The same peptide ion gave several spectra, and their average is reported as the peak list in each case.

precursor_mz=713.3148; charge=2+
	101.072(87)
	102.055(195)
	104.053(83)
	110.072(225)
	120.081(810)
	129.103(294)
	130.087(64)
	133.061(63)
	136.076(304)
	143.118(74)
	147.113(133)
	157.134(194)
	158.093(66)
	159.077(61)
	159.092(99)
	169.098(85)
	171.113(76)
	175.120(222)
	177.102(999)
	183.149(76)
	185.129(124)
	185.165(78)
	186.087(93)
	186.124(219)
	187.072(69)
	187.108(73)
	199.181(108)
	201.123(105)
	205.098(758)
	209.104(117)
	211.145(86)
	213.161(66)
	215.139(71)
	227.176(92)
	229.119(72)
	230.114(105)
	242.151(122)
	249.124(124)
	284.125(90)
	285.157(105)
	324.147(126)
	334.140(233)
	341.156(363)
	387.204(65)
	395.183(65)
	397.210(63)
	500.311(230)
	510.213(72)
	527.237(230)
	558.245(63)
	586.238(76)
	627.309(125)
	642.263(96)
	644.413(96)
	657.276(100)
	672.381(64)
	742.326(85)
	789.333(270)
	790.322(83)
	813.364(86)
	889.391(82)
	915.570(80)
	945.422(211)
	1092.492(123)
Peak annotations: immonium E = 102.055; immonium H = 110.072; immonium F = 120.081; y1 = 133.061; immonium W = 159.092; a2 = 177.102; y2-18 = 186.087; y2-17 = 187.072; b2 = 205.098; int(HA) = 209.104; int(WH) = 324.147; b3 = 334.140; y3 = 341.156; int(WHA) = 395.183; y4-17 = 510.213; y4 = 527.237; int(FDWH) = 586.238; y5 = 642.263; y6 = 789.333; y8 = 945.422; y9 = 1092.492
Rank 1: GFEFGVFDWHAN
Probability: 99%
PTMs: none
Molecular formula: C69H84N16O18
Calculated mass: 1424.6149 Da
Explained intensity: 53%
Bond coverage: 8 of 11
Protein: Leu/Ile/Val-binding protein (livJ, P0AD96)
Position in protein: 349-360
Protein's organism: Escherichia coli
Residues the ladder does not order: G1-F2, G5-V6, H10-A11

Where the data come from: The analysed material came from Escherichia coli. Fragmentation | HCD.